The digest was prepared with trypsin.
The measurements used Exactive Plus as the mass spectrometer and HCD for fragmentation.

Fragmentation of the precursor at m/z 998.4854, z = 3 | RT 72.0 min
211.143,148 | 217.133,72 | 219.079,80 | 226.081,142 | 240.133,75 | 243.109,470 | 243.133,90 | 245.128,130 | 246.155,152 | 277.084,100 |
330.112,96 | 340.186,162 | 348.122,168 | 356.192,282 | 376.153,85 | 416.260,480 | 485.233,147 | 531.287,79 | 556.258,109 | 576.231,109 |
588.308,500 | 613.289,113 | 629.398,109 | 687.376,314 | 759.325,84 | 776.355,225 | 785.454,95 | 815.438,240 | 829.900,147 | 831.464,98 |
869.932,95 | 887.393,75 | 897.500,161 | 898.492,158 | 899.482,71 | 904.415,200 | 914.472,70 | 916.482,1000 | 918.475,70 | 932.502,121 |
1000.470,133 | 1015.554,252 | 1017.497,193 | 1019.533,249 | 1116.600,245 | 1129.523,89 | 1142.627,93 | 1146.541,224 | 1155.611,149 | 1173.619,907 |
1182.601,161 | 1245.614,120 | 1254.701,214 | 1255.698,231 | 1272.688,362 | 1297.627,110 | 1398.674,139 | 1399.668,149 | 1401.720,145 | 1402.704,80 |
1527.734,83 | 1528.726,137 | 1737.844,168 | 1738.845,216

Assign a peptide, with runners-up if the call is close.
NQIEQYQLEVEM[Oxidation]AEVGTVTQVGDGIAR
Estimated probability: 99%

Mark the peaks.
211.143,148 [?] | 217.133,72 [?] | 219.079,80 [int. M[Oxidation]A] | 226.081,142 [b2-NH3] | 240.133,75 [?] | 243.109,470 [b2] | 243.133,90 [int. IE] | 245.128,130 [?] | 246.155,152 [y2] | 277.084,100 [int. EM[Oxidation]] |
330.112,96 [int. EM[Oxidation]A-H2O] | 340.186,162 [?] | 348.122,168 [int. EM[Oxidation]A] | 356.192,282 [b3] | 376.153,85 [int. VEM[Oxidation]] | 416.260,480 [y4] | 485.233,147 [b4] | 531.287,79 [y5] | 556.258,109 [?] | 576.231,109 [?] |
588.308,500 [y6] | 613.289,113 [b5] | 629.398,109 [?] | 687.376,314 [y7] | 759.325,84 [b6-NH3] | 776.355,225 [b6] | 785.454,95 [?] | 815.438,240 [y8] | 829.900,147 [?] | 831.464,98 [?] |
869.932,95 [?] | 887.393,75 [b7-NH3] | 897.500,161 [?] | 898.492,158 [?] | 899.482,71 [?] | 904.415,200 [b7] | 914.472,70 [?] | 916.482,1000 [y9] | 918.475,70 [?] | 932.502,121 [?] |
1000.470,133 [b8-NH3] | 1015.554,252 [y10] | 1017.497,193 [b8] | 1019.533,249 [?] | 1116.600,245 [y11] | 1129.523,89 [b9-NH3] | 1142.627,93 [?] | 1146.541,224 [b9] | 1155.611,149 [y12-H2O] | 1173.619,907 [y12] |
1182.601,161 [?] | 1245.614,120 [b10] | 1254.701,214 [?] | 1255.698,231 [?] | 1272.688,362 [y13] | 1297.627,110 [?] | 1398.674,139 [?] | 1399.668,149 [?] | 1401.720,145 [y14] | 1402.704,80 [?] |
1527.734,83 [?] | 1528.726,137 [b13-CH4SO] | 1737.844,168 [?] | 1738.845,216 [?]

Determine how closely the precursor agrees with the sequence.
That is an error of -3.5 ppm, since the calculated m/z is 998.4889.

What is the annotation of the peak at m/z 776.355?
m/z 776.355: b6, the first 6 residues (NQIEQY), charge 1+.

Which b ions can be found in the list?
b2, b3, b4, b5, b6, b7, b8, b9 and b10.

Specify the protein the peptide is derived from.
ATP synthase subunit alpha (atpA, Q2RFX7), residues 14 to 40 (not unique: other genes encoding it, 1).